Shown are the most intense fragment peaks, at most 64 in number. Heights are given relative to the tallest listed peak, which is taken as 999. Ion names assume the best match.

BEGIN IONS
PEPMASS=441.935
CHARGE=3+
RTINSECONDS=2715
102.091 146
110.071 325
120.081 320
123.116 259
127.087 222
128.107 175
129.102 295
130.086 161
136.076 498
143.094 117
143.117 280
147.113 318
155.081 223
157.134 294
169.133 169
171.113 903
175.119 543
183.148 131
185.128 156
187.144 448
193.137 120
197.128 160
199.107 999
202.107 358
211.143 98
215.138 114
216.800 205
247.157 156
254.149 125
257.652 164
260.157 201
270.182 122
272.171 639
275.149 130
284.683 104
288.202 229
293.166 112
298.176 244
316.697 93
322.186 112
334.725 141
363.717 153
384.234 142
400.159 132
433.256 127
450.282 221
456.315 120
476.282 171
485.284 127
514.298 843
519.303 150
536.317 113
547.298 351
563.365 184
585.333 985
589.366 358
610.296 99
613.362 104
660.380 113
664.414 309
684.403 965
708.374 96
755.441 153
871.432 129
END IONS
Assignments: y1 +K = 147.113 | y3 +FR = 450.282 | y4 +I = 563.365 | y5 +T = 664.414 | b3 +IRN = 384.234 | b4 +Y = 547.298 | b5 +L = 660.380 | y1-H2O = 129.102 | y1-NH3 = 130.086 | y3-NH3 = 433.256 | b2-NH3 2+ = 127.087 | a4 = 519.303 | imm(F) = 120.081 | imm(Y) = 136.076
Rank 1: IRNYLTIFRK
Estimated probability: 0.99
Alternative assignments: none close
Modifications: none
Theoretical neutral mass: 1322.7823 Da
Share of listed intensity explained: 20%
Backbone bonds with an ion: 6 of 9
Protein: Calpain-1 catalytic subunit (Capn1, O35350)
Location: 616-625
Species: Mus musculus
Observed mass: 1322.783 Da
Order not shown by the fragments: I1-N3, F8-R9

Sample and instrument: The material is from Mus musculus. The sample: strain: C57BL/6; material: jejunum enterocytes. Enzyme: trypsin. Fragmentation was carried out by HCD.